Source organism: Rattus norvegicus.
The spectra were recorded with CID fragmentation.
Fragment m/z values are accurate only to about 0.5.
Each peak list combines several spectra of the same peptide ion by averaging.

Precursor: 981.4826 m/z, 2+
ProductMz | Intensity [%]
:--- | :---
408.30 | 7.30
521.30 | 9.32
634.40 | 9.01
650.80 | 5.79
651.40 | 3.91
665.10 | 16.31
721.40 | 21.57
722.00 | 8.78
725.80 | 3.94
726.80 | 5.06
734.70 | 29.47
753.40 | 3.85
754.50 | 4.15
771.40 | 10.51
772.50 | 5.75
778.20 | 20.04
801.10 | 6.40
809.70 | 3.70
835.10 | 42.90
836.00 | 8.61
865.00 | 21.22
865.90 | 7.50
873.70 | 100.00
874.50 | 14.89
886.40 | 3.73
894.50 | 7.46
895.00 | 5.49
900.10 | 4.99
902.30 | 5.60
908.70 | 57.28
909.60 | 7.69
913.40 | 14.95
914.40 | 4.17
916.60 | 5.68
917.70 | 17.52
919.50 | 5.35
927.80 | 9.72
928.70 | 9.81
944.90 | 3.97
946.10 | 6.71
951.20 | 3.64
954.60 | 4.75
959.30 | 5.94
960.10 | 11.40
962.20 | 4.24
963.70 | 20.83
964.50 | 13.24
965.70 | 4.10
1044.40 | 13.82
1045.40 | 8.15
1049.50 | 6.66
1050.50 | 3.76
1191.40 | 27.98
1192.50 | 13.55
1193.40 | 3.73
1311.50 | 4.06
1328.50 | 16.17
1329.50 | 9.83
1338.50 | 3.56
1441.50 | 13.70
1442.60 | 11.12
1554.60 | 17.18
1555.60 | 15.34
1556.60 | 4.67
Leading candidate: TDYDRYVMFHLINFK [0.99]
Calculated monoisotopic mass: 1960.9506 Da | Protein's organism: Rattus norvegicus | Stretches of unproven order: T1-D2, Y3-D4, Y6-V7
Ions assigned:
* 408.30 = y3+
* 521.30 = y4+
* 634.40 = y5+
* 771.40 = y6+
* 1049.50 = y8+
* 734.70 = y11++
* 873.70 = y13++
* 651.40 = b5+
* 913.40 = b7+
* 1044.40 = b8+
* 1191.40 = b9+
* 1328.50 = b10+
* 1441.50 = b11+
* 721.40 = b11++
* 1554.60 = b12+
* 835.10 = b13++
* 908.70 = b14++
* 753.40 = y6-H2O+
* 754.50 = y6-NH3+
* 772.50 = y6+ 13C
* 914.40 = b7+ 13C
* 1045.40 = b8+ 13C
* 1050.50 = y8+ 13C
* 1192.50 = b9+ 13C
* 1329.50 = b10+ 13C
* 1442.60 = b11+ 13C
* 1555.60 = b12+ 13C